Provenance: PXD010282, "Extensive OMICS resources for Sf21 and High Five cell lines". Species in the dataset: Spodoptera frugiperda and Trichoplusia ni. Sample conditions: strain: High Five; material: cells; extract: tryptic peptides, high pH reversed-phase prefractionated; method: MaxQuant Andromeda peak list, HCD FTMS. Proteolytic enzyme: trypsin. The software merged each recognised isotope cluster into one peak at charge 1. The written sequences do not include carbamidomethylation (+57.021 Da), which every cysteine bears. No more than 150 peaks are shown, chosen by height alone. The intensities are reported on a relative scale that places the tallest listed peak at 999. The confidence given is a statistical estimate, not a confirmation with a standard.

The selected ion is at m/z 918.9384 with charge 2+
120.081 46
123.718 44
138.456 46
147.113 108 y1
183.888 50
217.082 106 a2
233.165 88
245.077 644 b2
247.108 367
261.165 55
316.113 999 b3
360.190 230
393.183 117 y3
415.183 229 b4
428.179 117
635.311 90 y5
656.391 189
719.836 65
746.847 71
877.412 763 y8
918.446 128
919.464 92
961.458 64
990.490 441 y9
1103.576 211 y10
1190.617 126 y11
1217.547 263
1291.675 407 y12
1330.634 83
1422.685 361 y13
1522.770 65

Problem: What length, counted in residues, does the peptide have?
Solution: 17 amino acid residues.

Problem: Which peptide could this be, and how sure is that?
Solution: DEAVMTSLLGNAIEDMK
Confidence: 0.99
Other candidates: none found

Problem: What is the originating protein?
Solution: Uncharacterized protein LOC113494172 (LOC113494172, A0A7E5VJ06, Trichoplusia ni), residues 263 to 279.